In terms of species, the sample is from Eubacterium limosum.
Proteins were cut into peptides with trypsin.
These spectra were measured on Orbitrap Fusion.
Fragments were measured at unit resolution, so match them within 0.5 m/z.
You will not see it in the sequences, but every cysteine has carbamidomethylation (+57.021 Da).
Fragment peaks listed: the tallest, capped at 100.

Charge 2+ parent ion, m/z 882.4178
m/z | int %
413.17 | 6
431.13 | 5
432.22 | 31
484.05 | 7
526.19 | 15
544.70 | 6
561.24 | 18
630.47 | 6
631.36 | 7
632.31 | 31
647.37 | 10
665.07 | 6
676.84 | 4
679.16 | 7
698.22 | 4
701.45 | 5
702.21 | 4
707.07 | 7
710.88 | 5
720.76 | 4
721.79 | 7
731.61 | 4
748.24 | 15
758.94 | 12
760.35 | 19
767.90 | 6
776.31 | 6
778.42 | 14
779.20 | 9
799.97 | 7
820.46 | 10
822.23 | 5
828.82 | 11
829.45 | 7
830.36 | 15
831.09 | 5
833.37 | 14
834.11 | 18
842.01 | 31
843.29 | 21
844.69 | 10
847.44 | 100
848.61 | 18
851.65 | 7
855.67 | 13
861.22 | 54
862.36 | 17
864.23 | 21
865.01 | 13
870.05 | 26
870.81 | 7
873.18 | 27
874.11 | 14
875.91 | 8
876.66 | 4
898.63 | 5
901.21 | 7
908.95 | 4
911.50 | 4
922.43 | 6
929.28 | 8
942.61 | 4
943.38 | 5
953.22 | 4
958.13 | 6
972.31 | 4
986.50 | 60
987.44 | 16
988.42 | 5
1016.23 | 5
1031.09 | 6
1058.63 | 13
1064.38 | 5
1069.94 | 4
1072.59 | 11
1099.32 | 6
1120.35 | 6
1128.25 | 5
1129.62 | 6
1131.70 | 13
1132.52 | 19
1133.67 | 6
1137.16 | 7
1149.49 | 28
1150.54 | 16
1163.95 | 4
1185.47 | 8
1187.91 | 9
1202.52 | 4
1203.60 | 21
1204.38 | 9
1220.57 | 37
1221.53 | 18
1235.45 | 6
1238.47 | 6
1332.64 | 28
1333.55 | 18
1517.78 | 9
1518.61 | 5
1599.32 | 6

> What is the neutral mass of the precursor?
Result 1762.821 Da; calc: (m/z − 1.00728) × 2.

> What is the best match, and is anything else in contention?
DDLSIAYTPGVAEPCR (almost certain)

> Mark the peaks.
413.17: b4-H2O+, 431.13: b4+, 432.22: y3+, 526.19: b5-H2O+, 561.24: y4+, 632.31: y5+, 710.88: y13++, 760.35: b7-H2O+, 778.42: b7+, 986.50: y9+, 987.44: y9+ iso1, 1132.52: b11+, 1133.67: b11+ iso1, 1149.49: y10+, 1150.54: y10+ iso1, 1202.52: y11-H2O+, 1203.60: b12+, 1220.57: y11+, 1221.53: y11+ iso1, 1332.64: b13+, 1333.55: b13+ iso1

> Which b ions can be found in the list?
b4, b7, b11, b12 and b13.

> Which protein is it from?
NADP-dependent malic enzyme (PTZ04_01990, A0ABT5UJE9), residues 30 to 45; number of other genes with the same peptide: 2.

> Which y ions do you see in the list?
y3, y4, y5, y9, y10, y11 and y13.